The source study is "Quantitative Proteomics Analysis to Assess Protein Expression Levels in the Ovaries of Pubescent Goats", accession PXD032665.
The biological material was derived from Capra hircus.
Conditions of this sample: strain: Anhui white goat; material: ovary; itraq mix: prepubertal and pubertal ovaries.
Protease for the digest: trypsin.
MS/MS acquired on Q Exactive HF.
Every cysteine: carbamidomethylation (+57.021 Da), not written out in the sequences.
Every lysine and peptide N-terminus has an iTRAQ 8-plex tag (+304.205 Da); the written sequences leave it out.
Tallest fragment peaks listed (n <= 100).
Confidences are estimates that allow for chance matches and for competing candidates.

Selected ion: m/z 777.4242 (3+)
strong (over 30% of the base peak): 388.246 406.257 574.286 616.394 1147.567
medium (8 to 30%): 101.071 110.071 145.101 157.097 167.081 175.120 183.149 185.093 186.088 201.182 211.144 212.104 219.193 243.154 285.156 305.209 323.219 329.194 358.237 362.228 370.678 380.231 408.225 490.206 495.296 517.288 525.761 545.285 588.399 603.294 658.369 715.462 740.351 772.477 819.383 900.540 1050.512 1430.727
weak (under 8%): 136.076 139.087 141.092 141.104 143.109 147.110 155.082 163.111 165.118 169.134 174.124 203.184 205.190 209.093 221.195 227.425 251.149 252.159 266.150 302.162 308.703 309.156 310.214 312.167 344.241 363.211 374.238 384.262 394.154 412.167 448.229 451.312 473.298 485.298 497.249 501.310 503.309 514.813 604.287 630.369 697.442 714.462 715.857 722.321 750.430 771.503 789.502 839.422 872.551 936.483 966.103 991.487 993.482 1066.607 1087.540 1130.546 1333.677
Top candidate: not identified